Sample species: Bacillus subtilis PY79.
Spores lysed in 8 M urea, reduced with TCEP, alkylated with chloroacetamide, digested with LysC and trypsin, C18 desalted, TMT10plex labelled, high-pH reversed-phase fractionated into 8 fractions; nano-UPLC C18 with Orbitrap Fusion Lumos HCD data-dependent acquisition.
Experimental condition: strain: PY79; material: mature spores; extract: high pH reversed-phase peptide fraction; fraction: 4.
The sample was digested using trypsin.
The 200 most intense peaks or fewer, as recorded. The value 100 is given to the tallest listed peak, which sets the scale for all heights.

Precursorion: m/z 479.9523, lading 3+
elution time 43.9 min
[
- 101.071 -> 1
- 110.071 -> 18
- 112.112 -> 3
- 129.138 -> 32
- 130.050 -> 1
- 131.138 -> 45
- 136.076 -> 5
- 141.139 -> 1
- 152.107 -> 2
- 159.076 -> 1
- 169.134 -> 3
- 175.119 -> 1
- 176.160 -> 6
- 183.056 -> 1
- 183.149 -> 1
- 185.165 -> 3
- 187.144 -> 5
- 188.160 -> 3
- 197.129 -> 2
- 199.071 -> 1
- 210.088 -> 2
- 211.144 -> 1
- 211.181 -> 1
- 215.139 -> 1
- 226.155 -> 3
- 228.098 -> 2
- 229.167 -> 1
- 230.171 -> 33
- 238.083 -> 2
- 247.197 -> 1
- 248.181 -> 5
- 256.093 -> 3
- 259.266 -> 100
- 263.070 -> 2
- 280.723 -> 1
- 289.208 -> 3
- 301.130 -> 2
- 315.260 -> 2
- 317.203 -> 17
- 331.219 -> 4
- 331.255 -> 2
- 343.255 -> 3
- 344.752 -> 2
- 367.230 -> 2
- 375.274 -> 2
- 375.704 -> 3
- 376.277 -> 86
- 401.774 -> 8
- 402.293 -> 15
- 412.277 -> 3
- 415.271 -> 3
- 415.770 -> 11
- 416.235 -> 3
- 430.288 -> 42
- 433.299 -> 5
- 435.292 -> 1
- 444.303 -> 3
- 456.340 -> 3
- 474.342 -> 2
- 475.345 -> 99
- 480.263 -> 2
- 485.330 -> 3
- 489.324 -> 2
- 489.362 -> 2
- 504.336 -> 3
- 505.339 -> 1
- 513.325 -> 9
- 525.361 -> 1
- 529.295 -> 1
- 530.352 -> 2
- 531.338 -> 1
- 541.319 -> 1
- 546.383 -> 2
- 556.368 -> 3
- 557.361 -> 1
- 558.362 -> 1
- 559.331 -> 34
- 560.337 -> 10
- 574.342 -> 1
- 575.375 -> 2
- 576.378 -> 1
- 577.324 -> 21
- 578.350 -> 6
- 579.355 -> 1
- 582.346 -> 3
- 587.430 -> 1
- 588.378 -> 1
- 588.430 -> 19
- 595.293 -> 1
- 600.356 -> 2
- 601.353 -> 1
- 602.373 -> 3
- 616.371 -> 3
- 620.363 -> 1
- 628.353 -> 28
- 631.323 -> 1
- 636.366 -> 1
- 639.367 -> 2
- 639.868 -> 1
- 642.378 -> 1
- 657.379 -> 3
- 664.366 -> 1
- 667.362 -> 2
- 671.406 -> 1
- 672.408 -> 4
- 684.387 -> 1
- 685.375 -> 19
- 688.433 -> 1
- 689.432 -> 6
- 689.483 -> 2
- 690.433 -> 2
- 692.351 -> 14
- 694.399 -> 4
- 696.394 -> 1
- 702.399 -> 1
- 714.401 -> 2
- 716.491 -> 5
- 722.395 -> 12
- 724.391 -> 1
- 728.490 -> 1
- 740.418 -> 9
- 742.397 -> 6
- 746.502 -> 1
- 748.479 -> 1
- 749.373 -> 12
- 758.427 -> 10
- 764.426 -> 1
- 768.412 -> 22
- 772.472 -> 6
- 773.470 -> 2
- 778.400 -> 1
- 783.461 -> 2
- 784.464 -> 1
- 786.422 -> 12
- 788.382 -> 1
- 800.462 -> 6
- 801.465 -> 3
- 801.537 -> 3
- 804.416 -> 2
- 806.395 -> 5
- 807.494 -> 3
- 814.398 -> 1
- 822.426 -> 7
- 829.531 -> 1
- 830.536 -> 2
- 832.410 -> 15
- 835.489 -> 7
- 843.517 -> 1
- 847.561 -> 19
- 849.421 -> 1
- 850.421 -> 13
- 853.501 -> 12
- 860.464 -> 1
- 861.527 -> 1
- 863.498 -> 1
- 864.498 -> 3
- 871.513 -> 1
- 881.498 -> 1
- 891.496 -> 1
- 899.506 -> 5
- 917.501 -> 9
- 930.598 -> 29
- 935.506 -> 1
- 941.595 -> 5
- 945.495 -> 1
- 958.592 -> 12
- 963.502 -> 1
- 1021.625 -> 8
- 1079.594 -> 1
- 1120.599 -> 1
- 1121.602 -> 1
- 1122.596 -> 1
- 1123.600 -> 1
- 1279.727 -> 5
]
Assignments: y1 +K[TMT6plex] 376.277; y2 +V 475.345; y3 +I 588.430; y4 +T 689.483; y5 +G 746.502; y6 +D 861.527; b1 +[TMT6plex]-S 317.203; b2 +I 430.288; b3 +M[Oxidation] 577.324; b4 +D 692.351; b5 +G 749.373; b6 +T 850.421; b7 +I 963.502; y5-18 728.490; y6-18 843.517; b2-18 412.277; b3-64 513.325; b4-64 628.353; b5-64 685.375; b6-64 786.422; b6-18 832.410; b7-64 899.506; b7-18 945.495; a1 289.208; a2 402.293; a6 822.426; a7 935.506; whole tag 230.171; reporter ion 129.138; reporter ion 131.138
Candidates, best first:
* [TMT6plex]-SIM[Oxidation]DGTIVK[TMT6plex] (very strong, 99%)
Mods: a TMT 6/10/11-plex tag on the N-terminus, oxidation on M3 and a TMT 6/10/11-plex tag on K9; Monoisotopic mass: 1436.8314 Da; Mass error: +2.5 ppm; Share of listed intensity explained: 48%; Cleavages seen: 8 of 8; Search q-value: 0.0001; Source protein: Putative efflux system component YhbJ (yhbJ, O31593); Protein's organism: Bacillus subtilis; Neutral mass: 1436.835 Da